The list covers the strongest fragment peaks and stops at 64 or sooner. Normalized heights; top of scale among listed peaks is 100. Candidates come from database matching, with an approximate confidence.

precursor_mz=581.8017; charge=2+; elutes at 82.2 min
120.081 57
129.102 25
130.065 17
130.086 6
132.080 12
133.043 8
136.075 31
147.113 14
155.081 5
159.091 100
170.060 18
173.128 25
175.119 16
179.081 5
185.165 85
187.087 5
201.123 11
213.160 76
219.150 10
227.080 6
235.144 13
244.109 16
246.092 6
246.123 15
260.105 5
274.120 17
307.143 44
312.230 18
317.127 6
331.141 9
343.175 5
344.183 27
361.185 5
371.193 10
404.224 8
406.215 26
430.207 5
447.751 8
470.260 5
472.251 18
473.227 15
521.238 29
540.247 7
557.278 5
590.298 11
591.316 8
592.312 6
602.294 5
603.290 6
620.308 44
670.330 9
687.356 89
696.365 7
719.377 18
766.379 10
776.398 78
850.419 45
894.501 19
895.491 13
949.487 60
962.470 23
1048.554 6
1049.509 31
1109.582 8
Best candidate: ISWGVVDVC(cam)K
Estimated confidence: 0.99
Modified residues: carbamidomethylation on C9
Theoretical neutral mass: 1161.5852 Da
Error: +3.1 ppm
From protein: Complement factor B (CFB, P00751)
Position in protein: 717-726
Protein's organism: Homo sapiens
Observed mass: 1161.589 Da
Termini: one end was not made by the enzyme
Order not shown by the fragments: none
Peak identities:
  129.102 y1-H2O
  130.086 y1-NH3
  133.043 imm(C(cam))
  147.113 y1
  159.091 imm(W)
  173.128 a2
  201.123 b2
  307.143 y2
  331.141 int(SWG)
  343.175 int(WGV)
  371.193 int(GVVD)
  406.215 y3
  430.207 int(SWGV)
  473.227 y8-NH3++
  521.238 y4
  602.294 y5-H2O
  620.308 y5
  719.377 y6
  776.398 y7
  962.470 y8
  1049.509 y9

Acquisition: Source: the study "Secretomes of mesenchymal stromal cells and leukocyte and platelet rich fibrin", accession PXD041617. The sample originates from Homo sapiens. Sample conditions: material: L-PRF conditioned medium; extract: conditioned medium, 3 kDa ultrafiltration. Digestion was done with trypsin. Spectra were acquired by HCD fragmentation; the instrument was LTQ Orbitrap Elite.